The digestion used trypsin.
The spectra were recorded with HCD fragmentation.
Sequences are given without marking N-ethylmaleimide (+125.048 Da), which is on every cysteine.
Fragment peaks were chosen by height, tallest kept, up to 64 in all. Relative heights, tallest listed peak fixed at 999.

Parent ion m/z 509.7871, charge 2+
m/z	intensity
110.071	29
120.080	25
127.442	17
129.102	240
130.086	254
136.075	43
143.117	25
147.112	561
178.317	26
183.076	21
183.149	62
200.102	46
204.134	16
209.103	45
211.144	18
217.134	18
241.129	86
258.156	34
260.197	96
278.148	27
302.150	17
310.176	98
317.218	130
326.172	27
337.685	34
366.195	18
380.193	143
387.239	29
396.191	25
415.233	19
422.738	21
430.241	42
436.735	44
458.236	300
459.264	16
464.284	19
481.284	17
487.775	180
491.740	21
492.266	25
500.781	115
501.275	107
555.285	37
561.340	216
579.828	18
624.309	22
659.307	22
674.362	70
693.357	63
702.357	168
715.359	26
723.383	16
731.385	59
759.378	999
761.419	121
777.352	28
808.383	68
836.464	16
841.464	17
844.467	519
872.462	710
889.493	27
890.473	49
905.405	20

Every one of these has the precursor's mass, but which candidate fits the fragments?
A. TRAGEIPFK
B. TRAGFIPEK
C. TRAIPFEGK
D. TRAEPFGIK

D, that is, TRAEPFGIK. Tally of matched b and y ions: 6 for A, 6 for B, 7 for C and 16 for D.

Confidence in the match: almost certain
Ions assigned: b7+ = 759.378; b8+ = 872.462; y1+ = 147.112; a8+ = 844.467; b4+ = 458.236; y1-NH3+ = 130.086; y1-H2O+ = 129.102; y5+ = 561.340; b6+ = 702.357; b7++ = 380.193; y3+ = 317.218; y7+ = 761.419; precursor-H2O++ = 500.781; precursor-NH3++ = 501.275; y2+ = 260.197; b2-NH3+ = 241.129; a6+ = 674.362; a7+ = 731.385; b8++ = 436.735; a4+ = 430.241; b5+ = 555.285; b2+ = 258.156; b5++ = 278.148; immonium F = 120.080; y4+ = 464.284; int. PFGI = 415.233; int. PFG = 302.150; y8++ = 459.264